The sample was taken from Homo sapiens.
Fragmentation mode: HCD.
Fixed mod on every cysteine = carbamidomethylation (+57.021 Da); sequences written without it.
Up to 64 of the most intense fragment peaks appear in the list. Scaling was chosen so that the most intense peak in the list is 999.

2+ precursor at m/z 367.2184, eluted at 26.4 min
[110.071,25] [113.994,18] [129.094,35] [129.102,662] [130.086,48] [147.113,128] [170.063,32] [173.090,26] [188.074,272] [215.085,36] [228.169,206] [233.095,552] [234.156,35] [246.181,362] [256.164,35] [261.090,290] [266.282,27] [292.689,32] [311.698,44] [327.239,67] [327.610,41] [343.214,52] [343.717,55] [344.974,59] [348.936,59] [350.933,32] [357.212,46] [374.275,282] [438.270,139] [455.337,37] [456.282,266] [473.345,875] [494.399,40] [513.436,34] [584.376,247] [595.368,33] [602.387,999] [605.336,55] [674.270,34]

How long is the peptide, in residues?
It has 6 residues.

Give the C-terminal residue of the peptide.
Lysine (K).

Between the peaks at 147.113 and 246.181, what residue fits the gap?
The spacing comes out at 99.068. That corresponds to valine (V), residue mass 99.068.

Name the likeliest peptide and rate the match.
MEVKVK, high, 99%

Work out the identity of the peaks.
147.113 y1, 246.181 y2, 374.275 y3, 473.345 y4, 602.387 y5, 261.090 b2, 129.102 y1-H2O, 130.086 y1-NH3, 228.169 y2-H2O, 584.376 y5-H2O, 292.689 y5-H2O²⁺, 233.095 a2, 327.239 internal VKV, 357.212 internal EVK, 456.282 internal EVKV

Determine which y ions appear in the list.
y1, y2, y3, y4 and y5.

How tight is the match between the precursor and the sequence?
The error is +2.5 ppm relative to the theoretical m/z of 367.2175.

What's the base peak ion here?
For m/z 602.387, the assignment is y5: the last 5 residues (EVKVK), charge 1+.

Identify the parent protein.
Interferon-induced very large GTPase 1 (GVINP1, Q7Z2Y8), residues 648 to 653; number of other genes with the same peptide: 1.